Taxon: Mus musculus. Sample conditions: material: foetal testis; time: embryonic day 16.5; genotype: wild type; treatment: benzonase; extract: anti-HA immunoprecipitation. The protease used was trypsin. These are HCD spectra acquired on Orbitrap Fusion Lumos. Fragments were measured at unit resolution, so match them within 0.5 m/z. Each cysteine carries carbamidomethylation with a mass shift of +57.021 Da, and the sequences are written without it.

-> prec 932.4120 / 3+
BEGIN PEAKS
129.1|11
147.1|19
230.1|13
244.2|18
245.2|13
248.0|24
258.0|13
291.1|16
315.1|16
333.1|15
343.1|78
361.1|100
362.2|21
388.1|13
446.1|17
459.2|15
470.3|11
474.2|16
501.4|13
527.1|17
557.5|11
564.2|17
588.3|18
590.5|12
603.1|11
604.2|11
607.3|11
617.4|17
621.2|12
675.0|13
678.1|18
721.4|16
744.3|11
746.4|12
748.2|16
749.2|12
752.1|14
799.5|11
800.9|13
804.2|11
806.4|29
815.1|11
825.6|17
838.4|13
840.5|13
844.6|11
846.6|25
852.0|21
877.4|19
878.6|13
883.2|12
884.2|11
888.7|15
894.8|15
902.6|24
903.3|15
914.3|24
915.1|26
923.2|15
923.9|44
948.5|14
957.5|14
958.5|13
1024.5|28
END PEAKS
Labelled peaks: 147.1 y1 +K | 244.2 y2 +P | 564.2 y4 +CC | 903.3 y8 | 721.4 y13 2+ | 852.0 y15 2+ +TC | 902.6 y16 2+ +T | 248.0 b2 +CS | 361.1 b3 +L | 474.2 b4 +I | 588.3 b5 +N | 748.2 b6 +C | 129.1 y1-H2O | 343.1 b3-H2O | 362.2 b3 isotope
Hits:
1. CSLINCPFTTCAKPQNGPGQCCPK (high)
Mods: only the fixed ones | Formula: C114H183N35O37S5 | Theoretical neutral mass: 2794.2118 Da | Precursor mass error: +0.9 ppm | Share of listed intensity explained: 35% | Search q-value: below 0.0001 | From protein: Kielin/chordin-like protein (Kcp, Q3U492) | Residues: 519-542 | Protein's organism: Mus musculus | Observed mass: 2794.214 Da